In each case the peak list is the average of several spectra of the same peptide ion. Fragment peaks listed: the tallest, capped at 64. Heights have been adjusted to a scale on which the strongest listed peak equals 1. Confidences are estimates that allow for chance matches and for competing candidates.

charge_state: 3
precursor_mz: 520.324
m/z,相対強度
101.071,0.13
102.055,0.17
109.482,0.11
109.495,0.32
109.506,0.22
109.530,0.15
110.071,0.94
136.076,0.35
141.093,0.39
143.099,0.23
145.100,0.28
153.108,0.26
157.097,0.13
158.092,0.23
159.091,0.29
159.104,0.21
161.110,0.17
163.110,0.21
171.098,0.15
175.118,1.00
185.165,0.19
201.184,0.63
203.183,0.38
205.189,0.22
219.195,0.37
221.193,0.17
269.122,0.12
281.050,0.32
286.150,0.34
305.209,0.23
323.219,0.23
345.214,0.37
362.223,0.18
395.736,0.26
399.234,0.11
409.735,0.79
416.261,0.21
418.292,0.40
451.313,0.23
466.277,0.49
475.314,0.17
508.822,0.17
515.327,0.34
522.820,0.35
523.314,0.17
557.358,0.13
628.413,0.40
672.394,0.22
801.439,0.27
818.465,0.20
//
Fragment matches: 101.071 -> immonium Q; 102.055 -> immonium E; 158.092 -> y1-NH3; 175.118 -> y1; 286.150 -> y2-NH3; 305.209 -> intact tag; 345.214 -> b3²⁺; 399.234 -> y3-NH3; 409.735 -> b4²⁺; 416.261 -> y3; 418.292 -> b1; 466.277 -> b5²⁺; 515.327 -> y4; 522.820 -> b6²⁺; 523.314 -> b6²⁺ 13C; 628.413 -> y5; 672.394 -> b3-NH3; 801.439 -> b4-NH3; 818.465 -> b4
Putative IDs:
1. (itraq8)-IRDEILVIQR, 99%
Elemental formula: C62[13C]7H123N20[15N]O19
Calculated monoisotopic mass: 1557.9509 Da
Bonds covered: 7 of 9
Stretches of unproven order: R2-D3, I8-Q9

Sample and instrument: Taxon: Arabidopsis thaliana. The method of fragmentation was HCD.